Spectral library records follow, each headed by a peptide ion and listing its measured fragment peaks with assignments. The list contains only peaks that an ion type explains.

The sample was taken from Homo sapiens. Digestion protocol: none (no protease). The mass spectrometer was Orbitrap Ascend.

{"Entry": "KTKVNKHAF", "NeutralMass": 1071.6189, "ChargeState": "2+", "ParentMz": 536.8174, "x": [1072.63, 944.54, 907.55, 889.53, 843.48, 818.49, 699.45, 527.81, 374.18, 300.16, 237.12, 230.15, 110.07], "ab": [999, 59, 156, 71, 72, 84, 30, 54, 41, 128, 23, 21, 83], "annotation": ["prec", "y8", "b8", "b8-H2O", "y7", "b7-H2O", "b6", "prec-H2O 2+", "y3", "y5-NH3 2+", "y2", "b2", "imm. H"]}
Posterior probability: 0.99

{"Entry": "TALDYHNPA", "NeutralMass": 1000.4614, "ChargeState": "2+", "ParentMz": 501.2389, "x": [829.39, 812.36, 797.36, 716.30, 601.27, 530.20, 416.16, 415.17, 399.18, 286.18, 187.11, 173.09, 169.10, 145.10, 136.08, 110.07], "ab": [583, 184, 713, 361, 176, 323, 167, 123, 149, 266, 504, 504, 179, 999, 461, 249], "annotation": ["y7", "y7-NH3", "b7-H2O", "y6", "y5", "internal DYHN", "internal DYH", "internal YHN", "b7-H2O 2+", "b3", "y2", "b2", "y2-H2O", "a2", "imm. Y", "imm. H"]}
Posterior probability: 0.99

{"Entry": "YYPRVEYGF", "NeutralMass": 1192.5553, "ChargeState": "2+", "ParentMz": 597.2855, "x": [1028.48, 971.46, 943.47, 867.44, 808.40, 702.36, 482.27, 434.22, 386.17, 327.13, 299.14, 254.16, 223.11, 205.10, 166.09, 136.08, 120.08], "ab": [119, 97, 28, 999, 131, 62, 22, 28, 29, 28, 359, 20, 62, 34, 103, 473, 181], "annotation": ["b8", "b7", "a7", "y7", "b6", "internal PRVEYG", "internal PRVE", "y7 2+", "y3", "b2", "a2", "internal PR", "y2", "y2-H2O", "y1", "imm. Y", "imm. F"]}
Posterior probability: 0.98

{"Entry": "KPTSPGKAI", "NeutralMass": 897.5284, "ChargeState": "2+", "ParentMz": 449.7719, "x": [770.44, 749.43, 696.41, 572.34, 568.31, 485.31, 440.77, 414.24, 385.72, 384.22, 354.21, 310.17, 283.18, 226.16, 209.13, 203.14, 132.10], "ab": [999, 905, 597, 222, 843, 607, 291, 249, 193, 791, 233, 152, 529, 436, 191, 331, 246], "annotation": ["y8", "b8-H2O", "b7", "y6", "b6", "y5", "prec-H2O 2+", "b4", "y8 2+", "b8 2+", "internal PGKA", "b3-NH3", "internal PGK", "b2", "b2-NH3", "y2", "y1"]}
Posterior probability: 0.99

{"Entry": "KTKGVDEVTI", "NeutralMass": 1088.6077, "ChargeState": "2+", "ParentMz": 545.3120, "x": [1089.61, 961.52, 958.52, 940.51, 930.52, 857.47, 839.46, 829.48, 758.41, 740.39, 629.37, 514.34, 429.24, 358.25, 344.15, 245.08, 233.15, 230.15, 215.14, 201.12, 132.10], "ab": [829, 61, 541, 345, 152, 999, 99, 258, 180, 43, 54, 54, 80, 43, 50, 51, 675, 34, 35, 57, 87], "annotation": ["prec", "y9", "b9", "b9-H2O", "a9", "b8", "b8-H2O", "a8", "b7", "b7-H2O", "b6", "b5", "b8 2+", "b3", "internal VDE", "internal DE", "y2", "b2", "y2-H2O", "internal VT", "y1"]}
Posterior probability: 0.99